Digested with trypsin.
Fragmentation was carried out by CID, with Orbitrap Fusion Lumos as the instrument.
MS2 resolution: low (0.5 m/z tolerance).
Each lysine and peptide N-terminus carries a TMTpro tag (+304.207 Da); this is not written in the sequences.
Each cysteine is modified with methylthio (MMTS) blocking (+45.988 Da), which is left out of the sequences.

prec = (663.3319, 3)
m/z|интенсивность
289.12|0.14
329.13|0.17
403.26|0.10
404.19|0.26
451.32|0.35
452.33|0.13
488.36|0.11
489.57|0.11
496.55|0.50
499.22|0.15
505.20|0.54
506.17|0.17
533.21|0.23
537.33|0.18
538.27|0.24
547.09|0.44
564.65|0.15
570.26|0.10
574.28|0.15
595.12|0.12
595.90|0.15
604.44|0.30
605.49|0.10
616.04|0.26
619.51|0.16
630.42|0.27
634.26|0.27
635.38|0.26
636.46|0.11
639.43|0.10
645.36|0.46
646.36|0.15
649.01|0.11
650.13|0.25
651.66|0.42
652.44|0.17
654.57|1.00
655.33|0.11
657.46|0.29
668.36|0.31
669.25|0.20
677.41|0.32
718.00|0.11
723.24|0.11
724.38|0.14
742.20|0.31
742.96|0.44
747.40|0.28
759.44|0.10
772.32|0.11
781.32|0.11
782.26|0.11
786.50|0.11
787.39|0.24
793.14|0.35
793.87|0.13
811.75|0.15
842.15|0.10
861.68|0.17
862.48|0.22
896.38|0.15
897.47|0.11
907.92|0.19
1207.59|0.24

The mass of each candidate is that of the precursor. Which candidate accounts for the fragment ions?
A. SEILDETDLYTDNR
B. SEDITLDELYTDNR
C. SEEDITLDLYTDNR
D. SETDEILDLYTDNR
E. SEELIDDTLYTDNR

Candidate A. Matched b and y ion counts: 12 for A, 8 for B, 8 for C, 7 for D and 8 for E.

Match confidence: near certain, 99%
Identified fragments: 505.20 (y4); 547.09 (b7^2); 793.14 (b11^2); 742.20 (b10^2); 668.36 (y5); 604.44 (b8^2); 657.46 (precursor-18^3); 747.40 (b4); 634.26 (b3); 404.19 (y3); 1207.59 (b8); 862.48 (b5); 907.92 (b13^2); 506.17 (y4 13C); 499.22 (y8^2); 896.38 (y7); 289.12 (y2); 897.47 (y7 13C); 781.32 (y6)